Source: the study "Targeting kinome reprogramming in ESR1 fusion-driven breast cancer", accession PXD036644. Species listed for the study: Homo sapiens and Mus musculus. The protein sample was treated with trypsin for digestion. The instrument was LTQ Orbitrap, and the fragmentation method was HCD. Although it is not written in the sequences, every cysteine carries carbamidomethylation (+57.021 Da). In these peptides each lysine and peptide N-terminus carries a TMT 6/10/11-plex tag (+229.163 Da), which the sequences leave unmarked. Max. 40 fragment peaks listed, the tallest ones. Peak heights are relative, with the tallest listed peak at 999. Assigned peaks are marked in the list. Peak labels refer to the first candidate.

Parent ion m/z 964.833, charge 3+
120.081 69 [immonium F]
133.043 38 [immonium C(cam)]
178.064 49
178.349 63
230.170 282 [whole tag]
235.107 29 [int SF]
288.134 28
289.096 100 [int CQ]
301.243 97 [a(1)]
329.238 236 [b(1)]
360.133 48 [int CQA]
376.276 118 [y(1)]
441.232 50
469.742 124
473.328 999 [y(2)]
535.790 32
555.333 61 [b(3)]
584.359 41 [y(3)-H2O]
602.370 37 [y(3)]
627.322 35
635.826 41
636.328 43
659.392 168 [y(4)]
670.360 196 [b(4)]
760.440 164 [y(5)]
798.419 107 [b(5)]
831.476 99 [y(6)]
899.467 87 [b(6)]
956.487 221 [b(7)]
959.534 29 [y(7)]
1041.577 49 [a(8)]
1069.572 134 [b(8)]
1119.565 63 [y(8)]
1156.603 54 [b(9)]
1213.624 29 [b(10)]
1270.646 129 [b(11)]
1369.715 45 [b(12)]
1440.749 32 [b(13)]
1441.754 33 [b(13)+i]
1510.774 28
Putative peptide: VPEDQTGLSGGVASFVCQATGEPK - firm, 99%
Monoisotopic mass: 2891.4741 Da
Cleavages seen: 20 of 23
Observed mass: 2891.477 Da
Order not fixed by the main ion series: P2-E3, S14-V16